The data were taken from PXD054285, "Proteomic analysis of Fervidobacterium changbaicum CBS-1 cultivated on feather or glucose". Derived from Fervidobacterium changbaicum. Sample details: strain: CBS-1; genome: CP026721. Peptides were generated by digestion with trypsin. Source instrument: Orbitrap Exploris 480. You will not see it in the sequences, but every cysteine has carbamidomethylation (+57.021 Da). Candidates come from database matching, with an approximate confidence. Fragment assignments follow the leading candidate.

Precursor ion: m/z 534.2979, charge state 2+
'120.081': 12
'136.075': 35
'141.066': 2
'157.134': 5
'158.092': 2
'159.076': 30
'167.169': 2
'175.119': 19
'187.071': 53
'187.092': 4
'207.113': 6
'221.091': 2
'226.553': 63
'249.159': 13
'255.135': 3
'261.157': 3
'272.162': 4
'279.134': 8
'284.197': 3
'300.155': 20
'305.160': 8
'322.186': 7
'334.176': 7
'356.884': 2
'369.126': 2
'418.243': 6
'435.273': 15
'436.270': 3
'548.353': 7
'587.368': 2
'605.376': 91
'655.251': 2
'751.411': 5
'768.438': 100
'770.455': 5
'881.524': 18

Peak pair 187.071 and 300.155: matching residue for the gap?
Gap: 113.084 | Match: leucine or isoleucine (L/I) | Residue mass: 113.084

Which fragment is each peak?
175.119 y1 | 322.186 y2 | 435.273 y3 | 548.353 y4 | 605.376 y5 | 768.438 y6 | 881.524 y7 | 187.071 b2 | 300.155 b3 | 158.092 y1-NH3 | 305.160 y2-NH3 | 418.243 y3-NH3 | 751.411 y6-NH3 | 159.076 a2 | 272.162 a3 | 221.091 YG internal | 261.157 LF internal | 284.197 GIL internal | 334.176 LYG internal | 120.081 imm(F) | 136.075 imm(Y)

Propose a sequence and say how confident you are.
{"DALYGILFR": "99%"}

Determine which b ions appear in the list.
b2 and b3.

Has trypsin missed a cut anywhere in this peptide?
No missed sites.